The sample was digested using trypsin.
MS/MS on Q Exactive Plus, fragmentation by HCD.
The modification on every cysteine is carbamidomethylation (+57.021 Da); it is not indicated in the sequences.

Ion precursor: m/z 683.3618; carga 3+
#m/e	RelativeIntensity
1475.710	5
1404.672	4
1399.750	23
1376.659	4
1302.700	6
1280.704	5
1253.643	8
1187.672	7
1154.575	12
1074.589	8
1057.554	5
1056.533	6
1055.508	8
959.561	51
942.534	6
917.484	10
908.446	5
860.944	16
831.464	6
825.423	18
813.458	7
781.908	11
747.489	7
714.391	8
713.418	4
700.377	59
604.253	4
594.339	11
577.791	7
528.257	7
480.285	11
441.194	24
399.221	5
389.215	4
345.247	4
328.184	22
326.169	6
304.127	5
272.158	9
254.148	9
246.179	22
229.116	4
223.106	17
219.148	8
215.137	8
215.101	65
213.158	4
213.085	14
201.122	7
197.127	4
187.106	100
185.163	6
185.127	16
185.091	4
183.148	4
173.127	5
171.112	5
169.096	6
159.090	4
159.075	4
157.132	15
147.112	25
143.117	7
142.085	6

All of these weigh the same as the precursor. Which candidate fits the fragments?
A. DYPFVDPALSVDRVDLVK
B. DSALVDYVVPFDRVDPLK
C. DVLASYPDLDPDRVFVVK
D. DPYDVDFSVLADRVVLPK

(C)
Number of matched b and y ions: 3 for A, 3 for B, 20 for C and 2 for D.

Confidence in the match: almost certain
Annotation:
147.112 y1
246.179 y2
345.247 y3
173.127 y3++
747.489 y6
959.561 y8
480.285 y8++
1074.589 y9
1187.672 y10
594.339 y10++
1302.700 y11
1399.750 y12
700.377 y12++
781.908 y13++
825.423 y14++
860.944 y15++
917.484 y16++
215.101 b2
328.184 b3
399.221 b4
942.534 y8-NH3
1057.554 y9-NH3
187.106 a2
157.132 internal-LA-CO
159.075 internal-AS
185.091 internal-PD-CO
185.127 internal-LA
185.163 internal-VL-CO
201.122 internal-DL-CO
213.085 internal-PD
213.158 internal-VL
229.116 internal-DL
254.148 internal-LAS-H2O
272.158 internal-LAS
326.169 internal-PDL
441.194 internal-PDLD
714.391 internal-PDRVFV